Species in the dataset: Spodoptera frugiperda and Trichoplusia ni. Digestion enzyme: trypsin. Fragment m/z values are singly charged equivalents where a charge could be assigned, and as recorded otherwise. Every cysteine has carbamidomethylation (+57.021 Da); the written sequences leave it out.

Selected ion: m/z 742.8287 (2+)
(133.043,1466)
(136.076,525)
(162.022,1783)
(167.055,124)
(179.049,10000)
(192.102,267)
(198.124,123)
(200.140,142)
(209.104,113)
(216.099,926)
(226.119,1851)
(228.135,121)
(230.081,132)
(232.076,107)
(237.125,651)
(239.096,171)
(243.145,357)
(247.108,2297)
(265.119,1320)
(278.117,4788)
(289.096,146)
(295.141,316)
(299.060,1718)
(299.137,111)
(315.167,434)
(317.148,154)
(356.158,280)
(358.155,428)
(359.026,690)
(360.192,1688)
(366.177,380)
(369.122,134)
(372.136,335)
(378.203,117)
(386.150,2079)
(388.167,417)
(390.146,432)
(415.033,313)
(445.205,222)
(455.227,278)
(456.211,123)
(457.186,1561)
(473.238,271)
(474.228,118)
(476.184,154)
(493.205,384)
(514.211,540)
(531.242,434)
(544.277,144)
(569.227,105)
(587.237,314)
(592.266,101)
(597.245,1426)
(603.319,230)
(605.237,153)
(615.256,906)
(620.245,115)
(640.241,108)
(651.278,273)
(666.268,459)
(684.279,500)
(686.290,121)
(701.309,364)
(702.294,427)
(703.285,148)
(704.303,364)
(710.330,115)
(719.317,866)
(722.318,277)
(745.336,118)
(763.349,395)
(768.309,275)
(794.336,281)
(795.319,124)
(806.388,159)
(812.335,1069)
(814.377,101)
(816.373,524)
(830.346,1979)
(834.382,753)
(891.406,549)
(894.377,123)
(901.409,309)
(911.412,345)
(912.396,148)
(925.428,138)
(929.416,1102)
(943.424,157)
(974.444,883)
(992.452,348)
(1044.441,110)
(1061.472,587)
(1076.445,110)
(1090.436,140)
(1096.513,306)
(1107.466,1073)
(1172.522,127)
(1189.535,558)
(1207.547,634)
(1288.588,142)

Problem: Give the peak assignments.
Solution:
- y1+, 179.049
- y2+, 278.117
- y4+, 493.205
- y6+, 651.278
- y7+, 722.318
- y10+, 1107.466
- b2+, 265.119
- b3+, 378.203
- b5+, 603.319
- b6+, 763.349
- b7+, 834.382
- b8+, 891.406
- b9+, 992.452
- b11+, 1207.547
- y3-H2O+, 388.167
- y4-NH3+, 476.184
- y7-H2O+, 704.303
- y10-NH3+, 1090.436
- b2-H2O+, 247.108
- b3-H2O+, 360.192
- b6-H2O+, 745.336
- b7-H2O+, 816.373
- b9-H2O+, 974.444
- b10-H2O+, 1061.472
- b11-H2O+, 1189.535
- b12-H2O+, 1288.588
- a2+, 237.125
- a7+, 806.388
- int PQ-CO, 198.124
- int QV-CO, 200.140
- int SQ, 216.099
- int PQ, 226.119
- int QV, 228.135
- int CA, 232.076
- int QC, 289.096
- int TSQ-H2O, 299.137
- int SQV, 315.167
- int TSQ, 317.148
- int PQC, 386.150
- int CAGT, 390.146
- int PQCA, 457.186
- int PQCAG, 514.211
- int PQCAGT, 615.256
- immonium C(cam), 133.043
- immonium Y, 136.076

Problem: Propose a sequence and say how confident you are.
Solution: YTLPQCAGTSQVC, 99%

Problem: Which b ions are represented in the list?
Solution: b2, b3, b5, b6, b7, b8, b9 and b11.

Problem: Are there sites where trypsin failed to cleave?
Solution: Missed cleavages: none.

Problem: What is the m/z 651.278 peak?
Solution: The signal at m/z 651.278 is annotated y6+: the last 6 residues (GTSQVC), charge 1+.